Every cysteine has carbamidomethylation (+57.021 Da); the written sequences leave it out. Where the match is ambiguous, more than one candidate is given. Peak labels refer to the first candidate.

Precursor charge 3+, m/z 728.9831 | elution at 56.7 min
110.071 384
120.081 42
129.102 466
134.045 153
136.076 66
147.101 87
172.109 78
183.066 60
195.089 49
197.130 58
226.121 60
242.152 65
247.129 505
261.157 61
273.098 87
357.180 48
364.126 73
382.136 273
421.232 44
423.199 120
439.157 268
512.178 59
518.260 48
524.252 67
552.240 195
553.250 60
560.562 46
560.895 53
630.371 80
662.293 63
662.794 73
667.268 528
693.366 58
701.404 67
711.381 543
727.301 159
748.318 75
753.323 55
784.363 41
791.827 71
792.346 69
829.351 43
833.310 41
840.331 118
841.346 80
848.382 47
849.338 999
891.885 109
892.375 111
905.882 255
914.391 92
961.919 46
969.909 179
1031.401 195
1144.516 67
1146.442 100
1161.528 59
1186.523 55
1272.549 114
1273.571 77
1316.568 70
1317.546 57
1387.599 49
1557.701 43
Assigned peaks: 134.045 [y1 +D] | 247.129 [y2 +L] | 382.136 [b3 +DEH] | 439.157 [b4 +G] | 552.240 [b5 +I] | 667.268 [b6 +D] | 791.827 [b15++] | 849.338 [b16++ +D] | 905.882 [b17++ +L] | 969.909 [b18++ +Q] | 357.180 [y3-H2O] | 364.126 [b3-H2O] | 840.331 [b16-H2O++] | 195.089 [int. HG] | 242.152 [int. LQ] | 423.199 [int. HGID] | 110.071 [imm(H)] | 136.076 [imm(Y)]
Sequences that fit: {"DEHGIDPTGTYHGDSDLQLD": "99%"}
Calculated monoisotopic mass: 2183.9243 Da | Backbone bonds with an ion: 9 of 19 | Organism: Homo sapiens | Order taken from the database: D1-H3, P7-S15

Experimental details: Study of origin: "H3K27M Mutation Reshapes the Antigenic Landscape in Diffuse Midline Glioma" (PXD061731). organism=Homo sapiens. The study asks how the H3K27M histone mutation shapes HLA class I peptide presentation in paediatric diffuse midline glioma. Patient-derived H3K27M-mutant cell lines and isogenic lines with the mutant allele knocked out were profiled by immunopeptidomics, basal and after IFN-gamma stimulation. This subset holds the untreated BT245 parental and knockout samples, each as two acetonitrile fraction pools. The sample: strain: BT245; material: cells; genotype: H3K27M knockout (mutant H3F3A allele disrupted); health: diffuse midline glioma, H3K27-altered; treatment: untreated; medium: tumour stem medium; extract: HLA class I immunoprecipitation (W6/32). The samples were not digested with a protease. These are HCD spectra acquired on Orbitrap Exploris 480.